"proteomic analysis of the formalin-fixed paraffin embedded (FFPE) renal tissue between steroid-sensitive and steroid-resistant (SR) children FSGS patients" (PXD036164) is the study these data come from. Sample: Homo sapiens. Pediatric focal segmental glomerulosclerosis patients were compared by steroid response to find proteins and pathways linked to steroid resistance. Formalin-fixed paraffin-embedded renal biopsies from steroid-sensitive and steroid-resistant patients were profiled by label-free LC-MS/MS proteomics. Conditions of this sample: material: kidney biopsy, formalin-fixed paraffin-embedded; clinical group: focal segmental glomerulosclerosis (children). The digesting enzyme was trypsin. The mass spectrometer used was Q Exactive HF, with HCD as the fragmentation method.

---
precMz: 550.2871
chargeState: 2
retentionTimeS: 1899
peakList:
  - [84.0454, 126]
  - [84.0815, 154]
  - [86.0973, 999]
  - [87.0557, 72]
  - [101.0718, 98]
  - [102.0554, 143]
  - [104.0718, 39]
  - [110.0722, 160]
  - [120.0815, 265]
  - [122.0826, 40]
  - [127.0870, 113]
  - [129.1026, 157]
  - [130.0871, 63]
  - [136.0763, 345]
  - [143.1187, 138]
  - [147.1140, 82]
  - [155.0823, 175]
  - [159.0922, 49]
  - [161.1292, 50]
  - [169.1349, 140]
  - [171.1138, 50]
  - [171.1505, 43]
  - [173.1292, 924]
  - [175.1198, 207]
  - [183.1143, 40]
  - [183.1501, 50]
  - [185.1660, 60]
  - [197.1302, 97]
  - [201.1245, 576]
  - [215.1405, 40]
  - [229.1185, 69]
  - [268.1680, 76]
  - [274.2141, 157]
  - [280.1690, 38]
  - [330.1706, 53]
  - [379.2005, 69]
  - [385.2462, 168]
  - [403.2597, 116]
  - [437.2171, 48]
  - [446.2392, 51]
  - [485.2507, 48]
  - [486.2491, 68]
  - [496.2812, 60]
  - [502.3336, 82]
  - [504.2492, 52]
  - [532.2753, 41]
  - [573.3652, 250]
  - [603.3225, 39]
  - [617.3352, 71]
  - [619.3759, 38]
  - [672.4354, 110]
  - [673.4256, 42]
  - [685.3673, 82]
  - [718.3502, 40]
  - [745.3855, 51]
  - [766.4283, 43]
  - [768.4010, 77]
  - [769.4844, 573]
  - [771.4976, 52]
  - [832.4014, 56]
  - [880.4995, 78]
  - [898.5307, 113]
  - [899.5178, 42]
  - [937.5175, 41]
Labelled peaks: 86.0973 = imm. L/I, 120.0815 = imm. F, 127.0870 = a2, 136.0763 = imm. Y, 155.0823 = b2, 175.1198 = y1, 268.1680 = b3, 485.2507 = y3, 685.3673 = y5, 768.4010 = y6-CH4SO, 832.4014 = y6
Candidate: GPIM[Oxidation]SIYFR, probability 0.98
Formula: C51H78N12O13S | Calculated mass: 1098.5532 Da | Cleavages seen: 5 of 8 | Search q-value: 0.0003 | Precursor neutral mass: 1098.560 Da